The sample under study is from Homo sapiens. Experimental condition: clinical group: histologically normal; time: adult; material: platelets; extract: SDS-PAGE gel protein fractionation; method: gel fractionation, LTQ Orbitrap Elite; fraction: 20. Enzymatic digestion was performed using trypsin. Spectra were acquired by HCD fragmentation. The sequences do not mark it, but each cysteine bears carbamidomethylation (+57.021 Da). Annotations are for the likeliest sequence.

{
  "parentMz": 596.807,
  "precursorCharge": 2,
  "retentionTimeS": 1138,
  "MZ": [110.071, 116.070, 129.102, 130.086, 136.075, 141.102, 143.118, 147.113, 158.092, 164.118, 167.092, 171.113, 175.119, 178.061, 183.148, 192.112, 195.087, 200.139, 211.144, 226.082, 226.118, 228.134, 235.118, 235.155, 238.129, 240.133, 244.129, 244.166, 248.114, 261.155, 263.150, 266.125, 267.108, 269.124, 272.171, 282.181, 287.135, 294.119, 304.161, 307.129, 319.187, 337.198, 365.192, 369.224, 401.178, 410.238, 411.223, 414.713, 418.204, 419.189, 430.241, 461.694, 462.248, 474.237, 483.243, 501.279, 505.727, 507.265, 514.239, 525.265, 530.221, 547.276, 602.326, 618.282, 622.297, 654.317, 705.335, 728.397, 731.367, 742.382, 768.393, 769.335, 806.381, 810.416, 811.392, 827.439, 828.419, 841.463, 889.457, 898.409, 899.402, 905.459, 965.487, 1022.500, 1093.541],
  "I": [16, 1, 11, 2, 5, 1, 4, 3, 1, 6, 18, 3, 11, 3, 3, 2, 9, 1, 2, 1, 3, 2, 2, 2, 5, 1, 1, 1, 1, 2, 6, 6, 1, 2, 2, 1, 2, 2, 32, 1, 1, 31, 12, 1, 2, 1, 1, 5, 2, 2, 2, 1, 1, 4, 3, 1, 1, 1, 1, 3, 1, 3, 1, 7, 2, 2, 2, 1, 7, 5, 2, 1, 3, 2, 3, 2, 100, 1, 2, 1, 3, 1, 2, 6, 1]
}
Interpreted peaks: [(175.12, "y1 +R"), (304.16, "y2 +E"), (419.19, "y3 +N(deam)"), (618.28, "y5 +AQ"), (731.37, "y6 +L"), (828.42, "y7 +P"), (414.71, "y7 2+"), (965.49, "y8 +H"), (483.24, "y8 2+"), (1022.50, "y9 +G"), (1093.54, "y10 +A"), (547.28, "y10 2+"), (171.11, "b2 +VA"), (228.13, "b3 +G"), (365.19, "b4 +H"), (462.25, "b5 +P"), (889.46, "b9"), (158.09, "y1-NH3"), (287.14, "y2-NH3"), (401.18, "y3-H2O"), (530.22, "y4-NH3"), (810.42, "y7-H2O"), (811.39, "y7-NH3"), (474.24, "y8-H2O 2+"), (143.12, "a2"), (200.14, "a3"), (337.20, "a4"), (167.09, "int GH-CO"), (183.15, "int PL-CO"), (195.09, "int GH"), (211.14, "int PL"), (235.12, "int HP"), (266.13, "int AGH"), (282.18, "int PLA"), (410.24, "int PLAQ"), (525.27, "int PLAQN(deam)"), (110.07, "Imm-H")]
Ranked matches:
- VAGHPLAQN(deam)ER (prob. 0.85)
- VAGHPLAQ(deam)NER (prob. 0.15)
Positional isomers that this scan does not fully resolve.
PTMs: deamidation on N9 | Molecular formula: C50H81N17O17 | Monoisotopic mass: 1191.5996 Da | Bond coverage: 9 of 10 | Protein: Sorting nexin-3 (SNX3, O60493) | Order not fixed by the main ion series: A7-Q8